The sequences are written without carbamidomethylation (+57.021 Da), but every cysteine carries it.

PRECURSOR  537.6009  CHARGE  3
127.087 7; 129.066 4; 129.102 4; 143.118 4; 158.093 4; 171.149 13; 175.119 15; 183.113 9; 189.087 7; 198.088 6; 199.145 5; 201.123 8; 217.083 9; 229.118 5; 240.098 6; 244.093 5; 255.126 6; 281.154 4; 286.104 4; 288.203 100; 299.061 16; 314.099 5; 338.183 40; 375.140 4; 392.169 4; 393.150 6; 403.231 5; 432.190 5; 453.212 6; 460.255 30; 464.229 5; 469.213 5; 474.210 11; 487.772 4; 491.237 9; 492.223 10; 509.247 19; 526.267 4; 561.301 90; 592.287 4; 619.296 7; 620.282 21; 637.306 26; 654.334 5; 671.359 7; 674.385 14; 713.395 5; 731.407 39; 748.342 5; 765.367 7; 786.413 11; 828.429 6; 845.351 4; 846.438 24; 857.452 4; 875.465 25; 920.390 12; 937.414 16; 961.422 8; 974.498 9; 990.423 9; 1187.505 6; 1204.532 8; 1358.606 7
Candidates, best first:
1) QGHSVQQDGLTGDLR | 0.99
Chemical formula: C65H107N23O25 | Theoretical neutral mass: 1609.7808 Da | Precursor mass error: +0.0 ppm | Bonds covered: 10 of 14 | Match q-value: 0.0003 | Stretches of unproven order: Q1-V5
Annotation:
y2+: 288.203
y5+: 561.301
y7+: 731.407
y4+: 460.255
b6+: 637.306
y8+: 846.438
b6-NH3+: 620.282
b5+: 509.247
b9+: 937.414
y1+: 175.119
y6+: 674.385
b9-NH3+: 920.390
b5-NH3+: 492.223
y9+: 974.498
b5-H2O+: 491.237
DL-CO internal: 201.123
b6-H2O+: 619.296
b7+: 765.367
y8-H2O+: 828.429
b4-NH3+: 393.150
b5++: 255.126
b9++: 469.213
y7-H2O+: 713.395
DL internal: 229.118
QD internal: 244.093
y3+: 403.231
b8-NH3++: 432.190
b7-NH3+: 748.342
y5++: 281.154
b4-H2O+: 392.169
a2+: 158.093

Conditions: In terms of species, the sample is from Enterobacter cloacae. Conditions of this sample: strain: ATCC 23355; material: cell lysate; extract: streptavidin enrichment of click-labelled proteins. The digesting enzyme was trypsin. MS used: Q Exactive Plus. The software merged each recognised isotope cluster into one peak at charge 1.